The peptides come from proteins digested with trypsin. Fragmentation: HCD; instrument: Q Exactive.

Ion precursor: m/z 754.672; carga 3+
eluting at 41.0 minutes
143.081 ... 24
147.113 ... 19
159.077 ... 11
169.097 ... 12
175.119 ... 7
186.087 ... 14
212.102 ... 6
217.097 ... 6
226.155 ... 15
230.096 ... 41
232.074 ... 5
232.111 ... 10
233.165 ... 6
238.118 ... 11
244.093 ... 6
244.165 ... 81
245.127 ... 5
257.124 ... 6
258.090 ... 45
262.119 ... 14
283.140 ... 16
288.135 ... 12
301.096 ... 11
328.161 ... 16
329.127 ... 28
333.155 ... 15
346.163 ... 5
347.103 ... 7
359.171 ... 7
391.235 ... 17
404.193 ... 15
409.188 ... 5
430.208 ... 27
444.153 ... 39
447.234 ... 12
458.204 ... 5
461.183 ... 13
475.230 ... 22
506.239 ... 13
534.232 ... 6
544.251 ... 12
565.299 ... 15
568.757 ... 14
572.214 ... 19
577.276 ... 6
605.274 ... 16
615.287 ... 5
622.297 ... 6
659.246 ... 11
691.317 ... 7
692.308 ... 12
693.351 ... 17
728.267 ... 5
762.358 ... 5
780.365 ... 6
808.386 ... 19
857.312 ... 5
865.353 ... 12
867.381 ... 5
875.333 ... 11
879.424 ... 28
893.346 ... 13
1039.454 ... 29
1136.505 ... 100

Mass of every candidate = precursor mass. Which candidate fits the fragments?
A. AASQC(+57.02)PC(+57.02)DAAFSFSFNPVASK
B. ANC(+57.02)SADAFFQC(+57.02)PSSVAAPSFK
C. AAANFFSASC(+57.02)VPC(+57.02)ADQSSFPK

Candidate C.

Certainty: 99%
Ion assignments: 1136.51: y10+ | 244.17: y2+ | 258.09: internal PC(+57.02) | 230.10: internal PC(+57.02)-CO | 444.15: internal PC(+57.02)AD | 1039.45: y9+ | 329.13: internal PC(+57.02)A | 879.42: y8+ | 143.08: b2+ | 475.23: b5+ | 147.11: y1+ | 808.39: y7+ | 572.21: internal PC(+57.02)ADQ | 693.35: y6+ | 391.24: y3+ | 328.16: b4+ | 605.27: b6-NH3+ | 333.16: internal ANF | 565.30: y5+ | 226.16: y2-H2O+ | 404.19: internal AANF | 568.76: y10++ | 262.12: internal NF | 186.09: internal AN | 692.31: b7-NH3+ | 447.23: a5+ | 159.08: internal SA | 659.25: internal PC(+57.02)ADQS | 347.10: internal C(+57.02)AD | 691.32: b7-H2O+ | 780.37: b8+ | 257.12: internal AAN | 244.09: internal DQ | 622.30: b6+ | 245.13: internal FP | 458.20: b5-NH3+ | 409.19: internal NFF | 232.07: internal C(+57.02)A | 762.36: b8-H2O+